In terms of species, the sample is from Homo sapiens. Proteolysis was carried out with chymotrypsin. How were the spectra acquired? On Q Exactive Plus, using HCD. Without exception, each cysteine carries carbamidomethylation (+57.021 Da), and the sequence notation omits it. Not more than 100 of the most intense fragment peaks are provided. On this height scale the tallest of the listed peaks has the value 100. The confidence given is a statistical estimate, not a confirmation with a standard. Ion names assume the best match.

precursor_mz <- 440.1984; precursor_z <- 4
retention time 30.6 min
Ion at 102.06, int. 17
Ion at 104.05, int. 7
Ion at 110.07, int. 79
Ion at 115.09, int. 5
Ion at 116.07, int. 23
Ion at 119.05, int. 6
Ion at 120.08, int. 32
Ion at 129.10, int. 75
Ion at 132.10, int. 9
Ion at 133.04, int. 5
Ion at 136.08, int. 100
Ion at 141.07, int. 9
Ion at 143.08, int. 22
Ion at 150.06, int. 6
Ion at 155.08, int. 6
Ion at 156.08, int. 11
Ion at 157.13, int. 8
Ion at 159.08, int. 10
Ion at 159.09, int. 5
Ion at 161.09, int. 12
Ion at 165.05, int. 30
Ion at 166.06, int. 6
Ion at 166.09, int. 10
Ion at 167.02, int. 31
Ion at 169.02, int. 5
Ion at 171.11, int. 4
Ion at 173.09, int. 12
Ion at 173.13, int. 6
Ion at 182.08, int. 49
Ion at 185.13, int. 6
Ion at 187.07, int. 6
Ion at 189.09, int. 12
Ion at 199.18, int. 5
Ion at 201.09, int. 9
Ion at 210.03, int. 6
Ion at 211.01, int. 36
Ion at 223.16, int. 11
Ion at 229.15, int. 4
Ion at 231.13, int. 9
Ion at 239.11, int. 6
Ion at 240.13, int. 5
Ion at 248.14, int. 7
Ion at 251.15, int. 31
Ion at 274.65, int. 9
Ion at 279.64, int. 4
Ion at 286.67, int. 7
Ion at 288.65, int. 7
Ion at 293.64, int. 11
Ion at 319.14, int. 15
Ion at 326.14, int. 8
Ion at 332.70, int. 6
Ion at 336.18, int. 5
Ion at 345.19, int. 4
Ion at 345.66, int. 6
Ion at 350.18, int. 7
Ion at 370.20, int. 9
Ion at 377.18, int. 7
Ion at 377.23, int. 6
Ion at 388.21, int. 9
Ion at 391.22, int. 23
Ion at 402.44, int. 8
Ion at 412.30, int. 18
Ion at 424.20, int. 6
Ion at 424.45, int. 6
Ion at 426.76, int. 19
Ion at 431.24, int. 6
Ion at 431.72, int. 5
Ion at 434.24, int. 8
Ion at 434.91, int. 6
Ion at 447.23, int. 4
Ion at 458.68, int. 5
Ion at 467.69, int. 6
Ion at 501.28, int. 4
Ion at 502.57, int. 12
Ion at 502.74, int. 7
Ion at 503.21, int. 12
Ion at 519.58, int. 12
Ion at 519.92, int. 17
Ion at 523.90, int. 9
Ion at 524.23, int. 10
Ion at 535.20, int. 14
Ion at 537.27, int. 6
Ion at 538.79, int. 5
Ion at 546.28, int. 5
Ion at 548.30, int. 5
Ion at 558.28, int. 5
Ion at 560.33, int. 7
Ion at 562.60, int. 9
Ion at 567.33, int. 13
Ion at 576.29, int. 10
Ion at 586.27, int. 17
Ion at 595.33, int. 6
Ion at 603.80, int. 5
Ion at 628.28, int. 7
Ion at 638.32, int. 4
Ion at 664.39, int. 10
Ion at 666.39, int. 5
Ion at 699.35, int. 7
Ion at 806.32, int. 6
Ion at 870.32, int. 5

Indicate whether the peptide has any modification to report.
Yes. The peptide carries the following: oxidation on M11.

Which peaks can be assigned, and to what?
182.08 (y1+), 319.14 (y2+), 447.23 (y3+), 535.20 (y8++), 523.90 (y12+++), 189.09 (b2+), 326.14 (b3+), 576.29 (b5+), 288.65 (b5++), 345.19 (b6++), 502.74 (b9++), 558.28 (b5-H2O+), 279.64 (b5-H2O++), 336.18 (b6-H2O++), 161.09 (a2+), 548.30 (a5+), 424.20 (p-CH4SO++++), 388.21 (int HLH), 102.06 (immonium E), 104.05 (immonium M), 110.07 (immonium H), 133.04 (immonium C(cam)), 136.08 (immonium Y), 424.45 (p-CH4SO++++ M+1), 524.23 (y12+++ M+1)

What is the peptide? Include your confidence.
1) STHLHLAEDCM(ox)KHY, 99%

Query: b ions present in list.
b2, b3, b5, b6 and b9.

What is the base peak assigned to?
Assignment for m/z 136.08: immonium Y, i.e. the immonium ion of tyrosine.